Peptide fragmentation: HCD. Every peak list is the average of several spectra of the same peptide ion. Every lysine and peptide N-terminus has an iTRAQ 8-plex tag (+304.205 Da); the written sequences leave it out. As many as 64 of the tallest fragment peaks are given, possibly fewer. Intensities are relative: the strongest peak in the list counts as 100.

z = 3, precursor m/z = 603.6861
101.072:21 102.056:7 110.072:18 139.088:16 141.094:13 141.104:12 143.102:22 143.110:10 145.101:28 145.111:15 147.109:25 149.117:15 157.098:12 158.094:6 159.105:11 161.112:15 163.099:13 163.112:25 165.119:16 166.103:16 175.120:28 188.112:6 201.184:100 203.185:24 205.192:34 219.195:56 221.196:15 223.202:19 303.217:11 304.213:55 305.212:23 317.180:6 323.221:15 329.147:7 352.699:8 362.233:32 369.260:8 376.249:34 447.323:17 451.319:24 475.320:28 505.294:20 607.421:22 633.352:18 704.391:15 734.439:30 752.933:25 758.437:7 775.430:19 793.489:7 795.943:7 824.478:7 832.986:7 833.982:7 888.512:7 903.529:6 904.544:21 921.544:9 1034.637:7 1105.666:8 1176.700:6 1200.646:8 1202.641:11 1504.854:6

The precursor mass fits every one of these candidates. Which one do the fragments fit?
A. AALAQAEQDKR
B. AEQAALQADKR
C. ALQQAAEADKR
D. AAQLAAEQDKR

B, i.e. AEQAALQADKR. The matched b and y ions number 5 for A, 15 for B, 6 for C and 5 for D.

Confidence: very strong, 99%
Marked peaks: 101.072 [Q immonium], 102.056 [E immonium], 158.094 [y(1)-NH3+], 175.120 [y(1)+], 304.213 [y(2)++], 305.212 [cleaved tag], 329.147 [EQA internal], 376.249 [b(1)+], 505.294 [b(2)+], 607.421 [y(2)+], 633.352 [b(3)+], 704.391 [b(4)+], 775.430 [b(5)+], 793.489 [y(4)+], 888.512 [b(6)+], 903.529 [y(5)-H2O+], 921.544 [y(5)+], 1034.637 [y(6)+], 1105.666 [y(7)+], 1176.700 [y(8)+], 1202.641 [b(9)+]